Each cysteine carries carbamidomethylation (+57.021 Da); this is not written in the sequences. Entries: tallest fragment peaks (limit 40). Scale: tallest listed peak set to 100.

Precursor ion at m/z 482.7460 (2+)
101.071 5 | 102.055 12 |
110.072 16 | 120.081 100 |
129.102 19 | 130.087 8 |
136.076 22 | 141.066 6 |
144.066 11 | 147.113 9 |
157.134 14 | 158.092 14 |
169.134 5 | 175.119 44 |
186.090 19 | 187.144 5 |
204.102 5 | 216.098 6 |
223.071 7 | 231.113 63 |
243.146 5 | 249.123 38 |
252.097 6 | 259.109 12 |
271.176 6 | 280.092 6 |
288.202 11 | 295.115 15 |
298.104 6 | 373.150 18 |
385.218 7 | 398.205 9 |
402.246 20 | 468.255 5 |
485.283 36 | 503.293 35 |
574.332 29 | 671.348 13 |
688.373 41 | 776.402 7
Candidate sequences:
  EFNATNIR - 99%
Modified residues: none
Calculated mass: 963.4774 Da
Explained intensity: 62%
Cleavages seen: 6 of 7
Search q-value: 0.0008
Measured neutral mass: 963.477 Da
Order taken from the database: E1-F2
Ion assignments:
120.081,imm. F
175.119,y1
688.373,y6
249.123,a2
485.283,y4-H2O
503.293,y4
574.332,y5
402.246,y3
373.150,b3-H2O
158.092,y1-NH3
671.348,y6-NH3
259.109,b2-H2O
102.055,a1
288.202,y2
385.218,y3-NH3
271.176,y2-NH3
216.098,TN internal
243.146,y4-H2O++

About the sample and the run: In terms of species, the sample is from Arabidopsis thaliana. Experimental condition: genotype: FER-GFP transgenic; treatment: FER-GFP pull-down. The peptides result from digestion with trypsin. The fragmentation method was HCD, and the measurements were made on Q Exactive Plus.